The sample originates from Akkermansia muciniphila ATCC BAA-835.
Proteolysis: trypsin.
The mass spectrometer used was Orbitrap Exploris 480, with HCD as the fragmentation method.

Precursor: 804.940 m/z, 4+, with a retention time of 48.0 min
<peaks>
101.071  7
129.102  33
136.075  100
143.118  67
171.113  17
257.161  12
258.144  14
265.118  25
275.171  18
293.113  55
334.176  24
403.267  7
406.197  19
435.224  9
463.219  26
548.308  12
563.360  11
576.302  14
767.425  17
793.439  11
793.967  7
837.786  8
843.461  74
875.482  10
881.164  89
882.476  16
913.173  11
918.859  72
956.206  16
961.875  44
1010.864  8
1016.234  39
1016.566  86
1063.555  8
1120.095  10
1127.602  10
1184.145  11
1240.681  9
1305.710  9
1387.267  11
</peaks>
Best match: GIYELLDINDTLRDMITDRAPSVVLKQK
Reliability: 90%
Chemical formula: C141H238N38O45S
Theoretical neutral mass: 3215.7224 Da
Share of listed intensity explained: 54%
Protein: Type II secretion system protein E (Amuc_1585, B2ULL8)
Peak assignments:
mz,ion
275.171,y2
403.267,y3
563.360,y10++
767.425,y20+++
843.461,y22+++
171.113,b2
334.176,b3
463.219,b4
576.302,b5
129.102,y1-H2O
257.161,y2-H2O
258.144,y2-NH3
143.118,a2
435.224,a4
548.308,a5
265.118,int(YE-CO)
293.113,int(YE)
406.197,int(IYE)
101.071,immonium Q
136.075,immonium Y